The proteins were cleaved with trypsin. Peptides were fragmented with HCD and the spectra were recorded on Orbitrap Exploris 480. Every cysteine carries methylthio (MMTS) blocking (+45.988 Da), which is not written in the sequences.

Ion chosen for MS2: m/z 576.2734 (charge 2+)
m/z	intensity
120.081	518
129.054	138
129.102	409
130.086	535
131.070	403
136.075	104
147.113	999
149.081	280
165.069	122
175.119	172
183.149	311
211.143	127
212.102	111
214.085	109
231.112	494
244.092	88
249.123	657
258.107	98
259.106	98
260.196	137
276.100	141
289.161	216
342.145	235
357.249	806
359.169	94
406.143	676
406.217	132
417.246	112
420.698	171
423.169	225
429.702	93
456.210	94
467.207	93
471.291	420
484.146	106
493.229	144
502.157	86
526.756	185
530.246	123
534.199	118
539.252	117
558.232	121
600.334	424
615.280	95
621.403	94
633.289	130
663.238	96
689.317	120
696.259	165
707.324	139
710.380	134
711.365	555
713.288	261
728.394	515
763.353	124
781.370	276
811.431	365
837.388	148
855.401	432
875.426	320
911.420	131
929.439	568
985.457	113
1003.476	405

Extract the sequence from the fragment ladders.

Charge 2+ and m/z 576.2734 put the neutral mass of the precursor at 1150.532 Da.

With water plus a proton (19.018) as the starting point, the y ladder from the C-terminus reads:
y1 147.113: +128.095 = K
y2 260.196: +113.083 = L/I
y3 357.249: +97.053 = P
y4 471.291: +114.042 = N
y5 600.334: +129.043 = E
y6 728.394: +128.060 = Q
y7 875.426: +147.032 = M(+15.99)
Remainder from the last y ion to MH+: 276.11 = possibly E + F (order not shown)

What the steps support is <gap 276.11>M[Oxidation]QENPLK; they leave the rest open. Each L may be isoleucine.

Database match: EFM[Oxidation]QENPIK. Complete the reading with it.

EF weighs 276.111, for the gap of 276.11.
Calculated mass 1150.533 Da; observed 1150.532 Da.

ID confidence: almost certain
Peak labels: 147.11 (y1), 260.20 (y2), 357.25 (y3), 471.29 (y4), 600.33 (y5), 728.39 (y6), 875.43 (y7), 129.10 (y1-18), 130.09 (y1-17), 710.38 (y6-18), 711.37 (y6-17), 811.43 (y7-64), 429.70 (y7-17^2+), 259.11 (b2-18), 406.14 (b3-18), 534.20 (b4-18), 663.24 (b5-18), 249.12 (a2), 183.15 (internal-PI-28), 211.14 (internal-PI), 212.10 (internal-NP), 244.09 (internal-EN), 258.11 (internal-QE), 276.10 (internal-M[Oxidation]Q), 423.17 (internal-FM[Oxidation]Q), 120.08 (imm(F))